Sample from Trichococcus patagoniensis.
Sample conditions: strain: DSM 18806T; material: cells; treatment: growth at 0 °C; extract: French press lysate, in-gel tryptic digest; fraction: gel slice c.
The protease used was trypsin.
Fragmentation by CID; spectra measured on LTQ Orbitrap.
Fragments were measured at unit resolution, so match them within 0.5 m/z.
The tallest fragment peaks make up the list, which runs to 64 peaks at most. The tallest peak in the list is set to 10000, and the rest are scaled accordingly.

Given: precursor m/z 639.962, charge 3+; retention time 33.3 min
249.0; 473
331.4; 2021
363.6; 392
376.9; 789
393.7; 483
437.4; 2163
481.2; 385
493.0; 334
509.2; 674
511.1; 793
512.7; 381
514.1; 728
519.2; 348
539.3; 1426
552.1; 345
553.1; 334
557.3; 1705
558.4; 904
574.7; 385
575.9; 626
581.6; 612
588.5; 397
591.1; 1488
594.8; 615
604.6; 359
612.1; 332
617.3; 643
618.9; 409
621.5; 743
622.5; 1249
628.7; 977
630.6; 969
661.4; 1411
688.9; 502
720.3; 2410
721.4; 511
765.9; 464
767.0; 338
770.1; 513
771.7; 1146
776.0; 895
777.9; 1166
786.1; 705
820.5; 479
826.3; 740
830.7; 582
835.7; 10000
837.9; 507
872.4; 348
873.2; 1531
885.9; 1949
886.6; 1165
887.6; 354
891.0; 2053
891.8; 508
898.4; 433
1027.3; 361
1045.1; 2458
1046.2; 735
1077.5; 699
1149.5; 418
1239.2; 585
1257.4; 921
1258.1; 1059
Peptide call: FTDDYKAGFPDFHAMR
Assignment confidence: 0.99
Elemental formula: C88H120N22O25S
Monoisotopic mass: 1916.8516 Da
Intensity explained: 55%
Cleavages seen: 11 of 15
From protein: Ketol-acid reductoisomerase (NADP(+)) (ilvC, A0A2T5IKW6)
Protein positions: 290-305
Protein's organism: Trichococcus patagoniensis
Neutral mass: 1916.864 Da
Fragment ions:
249.0; 473 "b2"
331.4; 2021 "y5^2+"
363.6; 392 "?"
376.9; 789 "y3"
393.7; 483 "?"
437.4; 2163 "y7^2+"
481.2; 385 "?"
493.0; 334 "?"
509.2; 674 "?"
511.1; 793 "?"
512.7; 381 "?"
514.1; 728 "?"
519.2; 348 "?"
539.3; 1426 "y9^2+"
552.1; 345 "?"
553.1; 334 "?"
557.3; 1705 "y14^3+"
558.4; 904 "?"
574.7; 385 "y10^2+"
575.9; 626 "?"
581.6; 612 "?"
588.5; 397 "?"
591.1; 1488 "y15^3+"
594.8; 615 "?"
604.6; 359 "?"
612.1; 332 "?"
617.3; 643 "?"
618.9; 409 "?"
621.5; 743 "?"
622.5; 1249 "?"
628.7; 977 "?"
630.6; 969 "?"
661.4; 1411 "?"
688.9; 502 "?"
720.3; 2410 "y12^2+"
721.4; 511 "?"
765.9; 464 "?"
767.0; 338 "?"
770.1; 513 "b6"
771.7; 1146 "b13^2+"
776.0; 895 "y6"
777.9; 1166 "y13^2+"
786.1; 705 "?"
820.5; 479 "?"
826.3; 740 "?"
830.7; 582 "?"
835.7; 10000 "y14^2+"
837.9; 507 "?"
872.4; 348 "b15^2+"
873.2; 1531 "y7"
885.9; 1949 "y15^2+"
886.6; 1165 "?"
887.6; 354 "?"
891.0; 2053 "?"
891.8; 508 "?"
898.4; 433 "?"
1027.3; 361 "?"
1045.1; 2458 "b9"
1046.2; 735 "b9 M+1"
1077.5; 699 "?"
1149.5; 418 "?"
1239.2; 585 "?"
1257.4; 921 "b11"
1258.1; 1059 "?"